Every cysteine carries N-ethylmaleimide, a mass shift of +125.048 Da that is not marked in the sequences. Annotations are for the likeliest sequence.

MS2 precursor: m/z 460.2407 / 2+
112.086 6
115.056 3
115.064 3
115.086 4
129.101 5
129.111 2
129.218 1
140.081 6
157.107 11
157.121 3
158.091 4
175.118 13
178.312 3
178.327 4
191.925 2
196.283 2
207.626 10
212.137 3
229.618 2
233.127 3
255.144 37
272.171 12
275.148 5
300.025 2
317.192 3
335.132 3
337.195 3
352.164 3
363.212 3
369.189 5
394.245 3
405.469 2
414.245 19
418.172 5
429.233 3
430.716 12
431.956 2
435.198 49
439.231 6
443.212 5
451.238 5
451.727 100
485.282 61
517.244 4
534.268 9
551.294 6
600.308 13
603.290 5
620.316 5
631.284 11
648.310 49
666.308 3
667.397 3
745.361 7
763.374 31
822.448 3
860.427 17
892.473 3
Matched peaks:
y1	175.118
y2	272.171
y4	485.282
y5	600.308
y6	763.374
b3	435.198
b4	534.268
b5	648.310
b6	745.361
y1-18	157.107
y1-17	158.091
y2-17	255.144
y3-17	369.189
b3-17	418.172
b4-17	517.244
b5-17	631.284
a1	129.111
a5	620.316
p-18^2	451.238
p-17^2	451.727
imm R-17	112.086
Interpretation: RYDVNPR
Probability: 99%
Also possible: none
Chemical formula: C39H62N14O12; Share of listed intensity explained: 73%; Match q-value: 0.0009; Measured neutral mass: 918.467 Da; Stretches of unproven order: none

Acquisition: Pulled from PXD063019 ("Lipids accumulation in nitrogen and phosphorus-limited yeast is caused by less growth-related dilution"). The study's record names Yarrowia lipolytica and Rhodotorula toruloides. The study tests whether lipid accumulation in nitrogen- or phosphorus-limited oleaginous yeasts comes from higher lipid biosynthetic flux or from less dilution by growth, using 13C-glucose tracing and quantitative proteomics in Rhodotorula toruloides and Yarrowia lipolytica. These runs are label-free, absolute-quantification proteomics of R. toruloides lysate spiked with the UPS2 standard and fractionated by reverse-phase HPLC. Conditions of this sample: strain: IFO0880; material: cells; method: label-free data-dependent acquisition, Orbitrap Fusion Lumos. The digesting enzyme was trypsin. Fragmentation was carried out by HCD.